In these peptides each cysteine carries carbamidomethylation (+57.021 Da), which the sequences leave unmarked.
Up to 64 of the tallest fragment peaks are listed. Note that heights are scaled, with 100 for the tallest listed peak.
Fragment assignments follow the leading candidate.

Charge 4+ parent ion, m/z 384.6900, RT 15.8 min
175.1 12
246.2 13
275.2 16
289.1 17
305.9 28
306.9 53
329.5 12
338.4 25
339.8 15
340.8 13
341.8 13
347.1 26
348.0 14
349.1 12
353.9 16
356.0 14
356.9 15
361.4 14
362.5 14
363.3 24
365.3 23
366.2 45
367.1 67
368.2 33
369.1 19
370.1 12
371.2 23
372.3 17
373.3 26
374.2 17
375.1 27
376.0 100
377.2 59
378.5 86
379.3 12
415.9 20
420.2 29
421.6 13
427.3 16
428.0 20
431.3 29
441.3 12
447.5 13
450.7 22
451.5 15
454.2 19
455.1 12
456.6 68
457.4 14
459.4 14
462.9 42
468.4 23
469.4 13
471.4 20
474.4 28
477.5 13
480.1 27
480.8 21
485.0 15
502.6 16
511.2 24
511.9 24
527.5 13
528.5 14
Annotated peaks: {"175.1": "y1 +R", "246.2": "y2 +A", "454.2": "y4 +AH", "415.9": "y8²⁺", "456.6": "y13³⁺", "353.9": "b7²⁺", "468.4": "b10²⁺ +TGA", "365.3": "y7²⁺ or y3-H2O", "366.2": "y10³⁺ or y3-NH3"}
Assignment: PASPSHETGAFAHAR (confidence 0.99)
Modified residues: none
Molecular formula: C66H98N22O21
Monoisotopic mass: 1534.7277 Da
Backbone bonds with an ion: 6 of 14
Neutral mass: 1534.731 Da
Specificity: one end was not made by the enzyme
Residues whose order the peaks leave open: P1-A2, S3-E7, T8-A10, A12-H13

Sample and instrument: Sample details: run type: standard; material: synthetic tryptic peptide pool. The instrument in this experiment was Orbitrap Fusion ETD; ions were fragmented by CID. Expect fragment mass errors of up to 0.5 m/z. These are synthetic peptides, not a digest.